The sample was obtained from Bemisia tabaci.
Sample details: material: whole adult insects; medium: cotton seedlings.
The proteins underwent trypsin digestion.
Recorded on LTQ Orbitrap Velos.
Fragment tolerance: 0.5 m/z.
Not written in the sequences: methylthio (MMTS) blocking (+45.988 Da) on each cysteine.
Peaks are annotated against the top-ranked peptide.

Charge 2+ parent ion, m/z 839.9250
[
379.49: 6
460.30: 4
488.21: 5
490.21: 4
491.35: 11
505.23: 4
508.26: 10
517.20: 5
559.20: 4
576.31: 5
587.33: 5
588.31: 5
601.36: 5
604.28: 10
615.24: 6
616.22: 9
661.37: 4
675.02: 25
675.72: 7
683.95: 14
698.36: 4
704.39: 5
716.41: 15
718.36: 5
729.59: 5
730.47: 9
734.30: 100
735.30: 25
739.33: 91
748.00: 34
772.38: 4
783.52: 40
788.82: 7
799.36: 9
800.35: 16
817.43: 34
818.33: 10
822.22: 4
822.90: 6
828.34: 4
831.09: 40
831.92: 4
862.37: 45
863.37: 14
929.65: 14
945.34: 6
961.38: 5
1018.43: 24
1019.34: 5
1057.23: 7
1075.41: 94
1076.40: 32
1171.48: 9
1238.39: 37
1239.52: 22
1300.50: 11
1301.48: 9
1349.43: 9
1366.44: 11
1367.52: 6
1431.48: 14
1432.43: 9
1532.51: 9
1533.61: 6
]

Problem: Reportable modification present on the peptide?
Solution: Modifications to report: none.

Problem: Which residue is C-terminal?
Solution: Lysine (K)

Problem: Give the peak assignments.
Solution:
- 490.21: y4-H2O+
- 508.26: y4+
- 576.31: a5+
- 587.33: b5-NH3+
- 604.28: b5+
- 661.37: b6+
- 675.02: y12-H2O++
- 683.95: y12++
- 716.41: b13++ or y6-H2O+
- 718.36: b7+
- 734.30: y6+
- 735.30: y6+ M+1
- 748.00: y13++
- 783.52: y14++
- 799.36: b8-H2O+
- 800.35: b8-NH3+
- 817.43: b8+
- 818.33: b8+ M+1
- 831.09: precursor-H2O++
- 862.37: y7+
- 863.37: y7+ M+1
- 945.34: b9+
- 961.38: y8+
- 1018.43: y9+
- 1019.34: y9+ M+1
- 1075.41: y10+
- 1076.40: y10+ M+1
- 1171.48: b11+
- 1238.39: y11+
- 1239.52: y11+ M+1
- 1300.50: b12+
- 1301.48: b12+ M+1
- 1349.43: y12-NH3+
- 1366.44: y12+
- 1367.52: y12+ M+1
- 1431.48: b13+
- 1432.43: b13+ M+1
- 1532.51: b14+
- 1533.61: b14+ M+1

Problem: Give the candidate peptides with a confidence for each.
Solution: IAQQYGGVKPEEMTK
Chance of being right: 99%

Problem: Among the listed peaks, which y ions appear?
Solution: y4, y6, y7, y8, y9, y10, y11, y12, y13 and y14.

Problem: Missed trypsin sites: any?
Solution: Missed sites: 0.

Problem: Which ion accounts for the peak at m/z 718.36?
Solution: The ion at m/z 718.36 is b7+, corresponding to the first 7 residues (IAQQYGG), charge 1+.

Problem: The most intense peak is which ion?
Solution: The identity of the m/z 734.30 peak is y6+: the last 6 residues (PEEMTK), charge 1+.